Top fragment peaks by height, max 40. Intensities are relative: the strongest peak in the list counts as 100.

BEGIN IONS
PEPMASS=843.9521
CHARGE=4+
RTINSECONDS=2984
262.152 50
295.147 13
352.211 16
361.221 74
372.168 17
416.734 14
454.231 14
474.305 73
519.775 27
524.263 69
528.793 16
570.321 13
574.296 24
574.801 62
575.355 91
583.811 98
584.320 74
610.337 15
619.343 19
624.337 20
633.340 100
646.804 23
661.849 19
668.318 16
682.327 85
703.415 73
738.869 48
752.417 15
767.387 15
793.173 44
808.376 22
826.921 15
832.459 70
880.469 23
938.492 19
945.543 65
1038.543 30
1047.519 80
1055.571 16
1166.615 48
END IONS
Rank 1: LVSFHPAQGTQVGNSEVNVHNLVIEQTLVSR
Conf.: almost certain, 99%
Molecular formula: C147H238N44O47
Calculated monoisotopic mass: 3371.7586 Da
Precursor mass error: +6.1 ppm
Neutral mass: 3371.779 Da
Residues whose order the peaks leave open: L1-H5, P6-A7, G9-T10, N14-E16, V17-V23, S30-R31
Explained peaks: y2 262.152; y3 361.221; y4 474.305; y5 575.355; y6 703.415; y6++ 352.211; y7 832.459; y7++ 416.734; y8 945.543; b5 584.320; b7 752.417; b8 880.469; b10 1038.543; b10++ 519.775; b11 1166.615; b11++ 583.811; b12++ 633.340; b13++ 661.849; b16++ 826.921; b11-H2O++ 574.801; b12-H2O++ 624.337; int. SFH 372.168

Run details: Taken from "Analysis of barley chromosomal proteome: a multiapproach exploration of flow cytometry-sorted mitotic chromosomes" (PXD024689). This one is from Hordeum vulgare. Sample details: strain: Morex. Digestion: trypsin. Source instrument: maXis.